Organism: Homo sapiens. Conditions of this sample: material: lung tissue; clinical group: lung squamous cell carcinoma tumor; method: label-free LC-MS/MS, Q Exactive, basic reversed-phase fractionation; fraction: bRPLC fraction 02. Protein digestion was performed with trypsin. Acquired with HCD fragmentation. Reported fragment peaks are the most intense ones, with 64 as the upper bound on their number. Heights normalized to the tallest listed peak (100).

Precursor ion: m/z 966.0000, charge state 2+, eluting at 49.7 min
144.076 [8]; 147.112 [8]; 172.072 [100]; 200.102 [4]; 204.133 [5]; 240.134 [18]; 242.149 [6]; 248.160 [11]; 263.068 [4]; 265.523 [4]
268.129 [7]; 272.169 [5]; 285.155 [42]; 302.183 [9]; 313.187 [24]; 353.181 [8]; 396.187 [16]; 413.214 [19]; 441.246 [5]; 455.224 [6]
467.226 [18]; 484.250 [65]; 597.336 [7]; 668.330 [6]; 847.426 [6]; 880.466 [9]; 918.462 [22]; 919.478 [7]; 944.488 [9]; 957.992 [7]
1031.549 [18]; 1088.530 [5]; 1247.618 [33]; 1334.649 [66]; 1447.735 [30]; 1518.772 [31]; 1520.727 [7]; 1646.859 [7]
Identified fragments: 147.112: y1 | 248.160: y2 | 847.426: y7 | 918.462: y8 | 1031.549: y9 | 1247.618: y11 | 1334.649: y12 | 1447.735: y13 | 1518.772: y14 | 880.466: y16++ | 172.072: b1 | 285.155: b2 | 413.214: b3 | 484.250: b4 | 597.336: b5 | 268.129: b2-NH3 | 396.187: b3-NH3 | 467.226: b4-NH3 | 144.076: a1 | 200.102: internal QA | 242.149: internal LQ | 313.187: internal LQA
Assignment: (carb)-QLQALSSELAQARDETK, 99%
Modifications: carbamylation on the N-terminus; Theoretical neutral mass: 1929.9756 Da; Error: +5.1 ppm; Intensity explained: 83%; Bond coverage: 11 of 16; Organism: Homo sapiens; Measured neutral mass: 1929.985 Da